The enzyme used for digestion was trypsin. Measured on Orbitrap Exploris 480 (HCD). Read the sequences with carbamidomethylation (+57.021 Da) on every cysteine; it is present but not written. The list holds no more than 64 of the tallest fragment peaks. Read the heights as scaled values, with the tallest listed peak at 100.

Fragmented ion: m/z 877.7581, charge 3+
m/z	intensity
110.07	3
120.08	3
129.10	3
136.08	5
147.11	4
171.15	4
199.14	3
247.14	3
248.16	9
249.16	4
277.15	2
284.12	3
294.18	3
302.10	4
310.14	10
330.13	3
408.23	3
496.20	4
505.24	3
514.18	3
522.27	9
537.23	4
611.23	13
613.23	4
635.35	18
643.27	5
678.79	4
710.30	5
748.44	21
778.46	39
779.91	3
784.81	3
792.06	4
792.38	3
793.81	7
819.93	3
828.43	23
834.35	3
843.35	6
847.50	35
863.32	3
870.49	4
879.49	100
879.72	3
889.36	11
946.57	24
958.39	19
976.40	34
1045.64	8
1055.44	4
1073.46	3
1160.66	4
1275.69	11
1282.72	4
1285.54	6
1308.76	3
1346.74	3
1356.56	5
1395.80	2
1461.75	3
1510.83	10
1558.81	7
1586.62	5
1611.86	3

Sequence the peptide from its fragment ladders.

The 3+ precursor at m/z 877.7581 corresponds to a neutral mass of 2630.252 Da.

y-ion ladder, read starting at the C-terminus, from H2O plus a proton (19.018):
y1 147.11: +128.09 = K
y2 294.18: +147.07 = F
y3 408.23: +114.05 = N
y4 522.27: +114.04 = N
y5 635.35: +113.08 = L/I
y6 748.44: +113.09 = L/I
y7 847.50: +99.06 = V
y8 946.57: +99.07 = V
y9 1045.64: +99.07 = V
y10 1160.66: +115.02 = D
y11 1275.69: +115.03 = a gap consistent with D
y12 1346.74: +71.05 = A
y13 1461.75: +115.01 = D
y14 1558.81: +97.06 = P
MH+ minus the last y ion: 1072.45 = a gap (residues unknown)

b series, read from the N-terminus, beginning at a proton (1.007):
b2 277.15: +276.14 = a mass that would fit L/I + Y
b ion 889.36: +612.21 = a gap (residues unknown)
b ion 976.40: +87.04 = S
b ion 1073.46: +97.06 = P
b ion 1285.54: +212.08 = a mass that would fit D + P
b ion 1356.56: +71.02 = A
b ion 1586.62: +230.06 = a gap consistent with D + D

These steps get as far as [276.14][612.21]SPPDA[115.03]DVVVLLNNFK, leaving the gaps open. L is written for L/I.

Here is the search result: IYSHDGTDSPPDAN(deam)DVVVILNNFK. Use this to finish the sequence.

276.14 = IY (calculated 276.147)
612.21 = SHDGTD (calculated 612.214)
115.03 = N(deam) (calculated 115.027)
Total: 2630.250 Da calculated, 2630.252 Da from the precursor.

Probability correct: 0.99
Annotation: 847.50 is y7+ | 976.40 is b9+ | 946.57 is y8+ | 828.43 is y15++ | 748.44 is y6+ | 958.39 is b9-H2O+ | 635.35 is y5+ | 611.23 is PPDAN(deam)D internal | 889.36 is b8+ | 1275.69 is y11+ | 310.14 is PPD internal | 522.27 is y4+ | 1045.64 is y9+ | 793.81 is b15++ | 1558.81 is y14+ | 1285.54 is b12+ | 843.35 is b16++ | 1356.56 is b13+ | 643.27 is b12++ | 1586.62 is b15+ | 136.08 is imm(Y) | 249.16 is a2+ | 1160.66 is y10+ | 147.11 is y1+ | 496.20 is PPDAN(deam) internal | 171.15 is VV-CO internal | 678.79 is b13++ | 302.10 is DAN(deam) internal | 1055.44 is b10-H2O+ | 537.23 is b10++ | 408.23 is y3+ | 834.35 is b16-H2O++ | 110.07 is imm(H) | 1073.46 is b10+ | 330.13 is N(deam)DV internal | 514.18 is PDAN(deam)D internal | 284.12 is PDA internal | 784.81 is b15-H2O++ | 199.14 is VV internal | 1346.74 is y12+ | 129.10 is y1-H2O+ | 1461.75 is y13+ | 779.91 is y14++ | 120.08 is imm(F) | 819.93 is y15-NH3++ | 505.24 is y4-NH3+ | 294.18 is y2+ | 277.15 is b2+